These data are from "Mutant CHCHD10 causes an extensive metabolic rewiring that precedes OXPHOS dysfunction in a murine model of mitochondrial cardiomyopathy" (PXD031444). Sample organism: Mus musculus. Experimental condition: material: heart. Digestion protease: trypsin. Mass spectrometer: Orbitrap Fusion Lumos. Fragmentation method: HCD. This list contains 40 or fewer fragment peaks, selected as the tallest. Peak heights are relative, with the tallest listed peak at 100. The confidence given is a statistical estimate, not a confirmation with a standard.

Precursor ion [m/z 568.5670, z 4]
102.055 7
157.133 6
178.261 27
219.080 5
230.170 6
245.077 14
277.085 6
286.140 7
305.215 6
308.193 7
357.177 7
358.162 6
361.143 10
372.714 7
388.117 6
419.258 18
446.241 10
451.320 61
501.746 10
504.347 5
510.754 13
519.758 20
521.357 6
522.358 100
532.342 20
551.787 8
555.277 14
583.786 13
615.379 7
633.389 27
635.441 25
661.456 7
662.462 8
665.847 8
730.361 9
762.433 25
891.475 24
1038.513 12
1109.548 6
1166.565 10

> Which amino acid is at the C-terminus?
Lysine [K].

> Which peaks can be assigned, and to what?
y1 +K[TMTpro] 451.32
y2 +A 522.36
y3 +I 635.44
b1 +[TMTpro]-N 419.26
b2 +L 532.34
b3 +T 633.39
b4 +E 762.43
b5 +E 891.48
b6 +M[Oxidation] 1038.51
b7 +A 1109.55
b8 +G 1166.57
b3-H2O 615.38
a2 504.35
internal M[Oxidation]A 219.08
internal DE 245.08
internal EM[Oxidation] 277.09
internal GLD 286.14
internal AGLD 357.18
internal LDE 358.16
immonium E 102.06
tag ion 305.22

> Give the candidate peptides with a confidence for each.
[TMTpro]-NLTEEM[Oxidation]AGLDEIIAK[TMTpro]
Chance of being right: 0.99

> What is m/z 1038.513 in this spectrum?
At m/z 1038.513: b6, corresponding to the first 6 residues (NLTEEM), charge 1+.

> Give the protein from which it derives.
Myosin-6 (Myh6, Q02566), residues 979 to 993.

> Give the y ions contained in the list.
y1, y2 and y3.

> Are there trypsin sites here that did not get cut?
It has none.